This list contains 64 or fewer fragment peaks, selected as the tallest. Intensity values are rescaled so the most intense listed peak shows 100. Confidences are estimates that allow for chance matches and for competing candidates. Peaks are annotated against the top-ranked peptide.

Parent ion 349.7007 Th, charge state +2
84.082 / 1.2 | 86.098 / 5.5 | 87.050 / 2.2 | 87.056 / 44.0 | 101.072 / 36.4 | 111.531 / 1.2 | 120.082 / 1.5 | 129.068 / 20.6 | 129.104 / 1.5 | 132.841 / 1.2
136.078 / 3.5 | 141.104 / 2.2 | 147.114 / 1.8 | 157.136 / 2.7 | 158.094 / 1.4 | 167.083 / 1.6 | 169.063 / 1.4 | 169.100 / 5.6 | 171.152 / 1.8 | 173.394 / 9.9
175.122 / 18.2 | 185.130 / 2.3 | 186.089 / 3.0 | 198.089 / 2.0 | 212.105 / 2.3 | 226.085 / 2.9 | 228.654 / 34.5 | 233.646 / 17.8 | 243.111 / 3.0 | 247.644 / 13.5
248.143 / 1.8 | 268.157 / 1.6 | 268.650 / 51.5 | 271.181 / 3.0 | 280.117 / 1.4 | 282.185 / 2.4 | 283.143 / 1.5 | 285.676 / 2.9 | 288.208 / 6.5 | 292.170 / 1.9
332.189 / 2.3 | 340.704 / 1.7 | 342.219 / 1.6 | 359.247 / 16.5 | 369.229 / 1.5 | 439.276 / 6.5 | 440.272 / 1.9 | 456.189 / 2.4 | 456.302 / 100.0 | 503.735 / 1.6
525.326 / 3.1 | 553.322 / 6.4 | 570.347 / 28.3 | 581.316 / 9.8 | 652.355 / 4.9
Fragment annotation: y_1 175.122; y_2 288.208; y_3 359.247; y_4 456.302; y_4^2 228.654; y_5 570.347; y_5^2 285.676; b_2 129.068; b_3 243.111; y_1-NH3 158.094; y_2-NH3 271.181; y_3-NH3 342.219; y_4-NH3 439.276; y_5-NH3 553.322; b_3-NH3 226.085; a_2 101.072; precursor-H2O^2 340.704; internal PA-CO 141.104; internal AI-CO 157.136; internal PA 169.100; internal AI 185.130; internal AN 186.089; internal NP 212.105; internal PAI 282.185; internal ANP 283.143; imm L/I 86.098; imm N 87.056
Peptide call: GANPAIR
How sure: 99%
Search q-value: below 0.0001
Protein match: Potassium-transporting ATPase potassium-binding subunit (kdpA2, A0A0D8FVZ9)
Residues: 303-309
Species: Ferrimicrobium acidiphilum
Measured neutral mass: 697.387 Da

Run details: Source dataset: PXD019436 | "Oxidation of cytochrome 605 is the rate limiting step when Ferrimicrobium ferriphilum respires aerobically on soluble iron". The sample originates from Ferrimicrobium acidiphilum DSM 19497. Sample details: run type: fraction series; strain: DSM 19497; material: cells; fraction: basic reverse phase fraction 01. The protease here was trypsin. Fragment spectra were generated by HCD and measured on Orbitrap Fusion.